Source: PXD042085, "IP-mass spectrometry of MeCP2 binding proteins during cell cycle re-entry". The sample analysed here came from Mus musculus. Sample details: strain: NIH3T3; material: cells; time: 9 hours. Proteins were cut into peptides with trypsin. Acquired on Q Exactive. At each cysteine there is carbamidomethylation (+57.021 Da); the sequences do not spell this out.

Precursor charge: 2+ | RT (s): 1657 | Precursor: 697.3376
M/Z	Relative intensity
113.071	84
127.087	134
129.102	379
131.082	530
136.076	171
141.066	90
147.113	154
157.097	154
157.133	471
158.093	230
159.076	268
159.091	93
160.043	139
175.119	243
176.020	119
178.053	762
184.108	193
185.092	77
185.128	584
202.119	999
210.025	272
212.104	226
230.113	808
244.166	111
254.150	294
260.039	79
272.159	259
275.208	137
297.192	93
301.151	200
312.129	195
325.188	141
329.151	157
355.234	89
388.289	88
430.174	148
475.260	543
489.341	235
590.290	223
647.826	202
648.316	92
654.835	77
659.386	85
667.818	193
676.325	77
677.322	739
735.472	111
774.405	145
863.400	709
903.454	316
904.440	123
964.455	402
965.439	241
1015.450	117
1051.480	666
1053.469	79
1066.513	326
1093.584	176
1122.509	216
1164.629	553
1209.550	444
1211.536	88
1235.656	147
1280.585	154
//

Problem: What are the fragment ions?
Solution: 157.133 a2; 158.093 y1-NH3; 159.091 imm(W); 175.119 y1; 185.128 b2; 212.104 int. ASA-H2O; 230.113 int. ASA; 244.166 a3; 254.150 b3-H2O; 272.159 b3; 301.151 int. GGSV; 325.188 b4-H2O; 475.260 y5; 590.290 y6; 677.322 y7; 863.400 y8; 964.455 y9; 1015.450 b11-H2O; 1051.480 y10; 1122.509 y11; 1209.550 y12; 1280.585 y13

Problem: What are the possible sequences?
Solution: IASASTWSDGGSVR
Confidence in the match: 0.99

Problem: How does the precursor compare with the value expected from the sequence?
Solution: A theoretical m/z of 697.3390 puts the error at -1.9 ppm.